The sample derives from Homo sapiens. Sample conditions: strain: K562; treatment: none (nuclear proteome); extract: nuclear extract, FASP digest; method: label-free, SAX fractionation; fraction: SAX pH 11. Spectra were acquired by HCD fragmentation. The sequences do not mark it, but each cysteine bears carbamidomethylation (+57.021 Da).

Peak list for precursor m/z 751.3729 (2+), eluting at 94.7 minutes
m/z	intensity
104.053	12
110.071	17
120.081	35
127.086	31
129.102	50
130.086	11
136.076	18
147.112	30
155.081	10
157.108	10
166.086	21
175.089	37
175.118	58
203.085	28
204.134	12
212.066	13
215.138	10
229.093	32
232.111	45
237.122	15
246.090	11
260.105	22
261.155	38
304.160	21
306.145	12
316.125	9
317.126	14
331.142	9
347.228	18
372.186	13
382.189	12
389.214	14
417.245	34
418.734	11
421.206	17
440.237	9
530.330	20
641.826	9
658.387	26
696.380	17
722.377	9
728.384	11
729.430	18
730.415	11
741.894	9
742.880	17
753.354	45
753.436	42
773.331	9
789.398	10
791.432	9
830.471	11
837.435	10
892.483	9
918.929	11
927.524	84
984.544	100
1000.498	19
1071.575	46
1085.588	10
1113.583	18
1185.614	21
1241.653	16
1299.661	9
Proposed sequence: AMNNSGPTAQIIER, 0.99
Formula: C61H104N20O22S
Monoisotopic mass: 1500.7355 Da
Mass error: -2.8 ppm
Explained intensity: 48%
Organism: Homo sapiens
Neutral mass: 1500.731 Da
Peak identities: Imm-M 104.053, internal GP-CO 127.086, internal GP 155.081, y1-H2O 157.108, a2 175.089, y1 175.118, b2 203.085, internal NN 229.093, internal MN 246.090, y2 304.160, internal NNS 316.125, b3 317.126, y3 417.245, y4 530.330, y12-NH3++ 641.826, y5 658.387, y6 729.430, b8 773.331, y7 830.471, y8 927.524, y9 984.544, y10 1071.575, y11 1185.614, y12 1299.661